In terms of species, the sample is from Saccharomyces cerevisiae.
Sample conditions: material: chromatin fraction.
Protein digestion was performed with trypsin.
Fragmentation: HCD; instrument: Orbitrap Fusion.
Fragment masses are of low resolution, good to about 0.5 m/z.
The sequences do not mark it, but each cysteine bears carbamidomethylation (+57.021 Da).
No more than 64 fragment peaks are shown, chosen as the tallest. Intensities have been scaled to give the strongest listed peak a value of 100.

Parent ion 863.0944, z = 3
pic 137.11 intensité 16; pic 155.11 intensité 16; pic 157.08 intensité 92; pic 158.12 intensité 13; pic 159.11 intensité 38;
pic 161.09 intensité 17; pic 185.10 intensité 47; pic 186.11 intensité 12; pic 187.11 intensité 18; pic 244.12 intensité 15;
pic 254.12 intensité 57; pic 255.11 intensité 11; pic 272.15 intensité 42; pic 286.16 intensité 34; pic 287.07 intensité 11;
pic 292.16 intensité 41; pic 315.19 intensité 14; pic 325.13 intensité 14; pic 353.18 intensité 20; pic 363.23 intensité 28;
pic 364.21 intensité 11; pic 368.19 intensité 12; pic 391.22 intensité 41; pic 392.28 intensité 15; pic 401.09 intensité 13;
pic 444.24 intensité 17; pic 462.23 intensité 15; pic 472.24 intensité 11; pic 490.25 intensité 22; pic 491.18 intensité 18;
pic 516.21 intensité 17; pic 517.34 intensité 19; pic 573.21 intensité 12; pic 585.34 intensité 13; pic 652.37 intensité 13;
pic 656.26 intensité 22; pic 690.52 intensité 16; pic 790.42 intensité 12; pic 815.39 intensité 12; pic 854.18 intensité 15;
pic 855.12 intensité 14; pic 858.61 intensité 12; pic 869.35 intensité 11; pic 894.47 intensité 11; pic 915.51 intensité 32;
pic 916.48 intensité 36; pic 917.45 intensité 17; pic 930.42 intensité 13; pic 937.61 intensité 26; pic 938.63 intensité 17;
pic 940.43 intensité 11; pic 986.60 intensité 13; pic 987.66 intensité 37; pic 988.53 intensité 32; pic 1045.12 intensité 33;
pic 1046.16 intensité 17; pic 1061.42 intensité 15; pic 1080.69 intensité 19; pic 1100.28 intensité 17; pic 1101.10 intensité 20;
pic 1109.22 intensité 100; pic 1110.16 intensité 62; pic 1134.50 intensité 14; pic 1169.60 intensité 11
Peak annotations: 155.11 is y1; 286.16 is y2; 401.09 is y3; 516.21 is y4; 652.37 is y5; 815.39 is y6; 930.42 is y7; 1061.42 is y8; 858.61 is y14^2; 937.61 is y16^2; 1045.12 is y18^2; 1080.69 is y19^2; 1109.22 is y20^2; 185.10 is b2; 272.15 is b3; 137.11 is y1-18; 254.12 is b3-18; 353.18 is b4-18; 157.08 is a2; 244.12 is a3; 585.34 is a7
Ranked matches: {"AISVGANTSAAQTLLQMDYK[+8.0142]DDMK[+8.0142]": "99%"}
Elemental formula: C96[13C]12H179N25[15N]4O39S2 | Monoisotopic mass: 2586.2640 Da | Precursor error: -1.0 ppm | Explained intensity: 42% | Bond coverage: 15 of 23 | Protein: Proteasome subunit alpha type-3 (PRE9, P23638) | Organism: Saccharomyces cerevisiae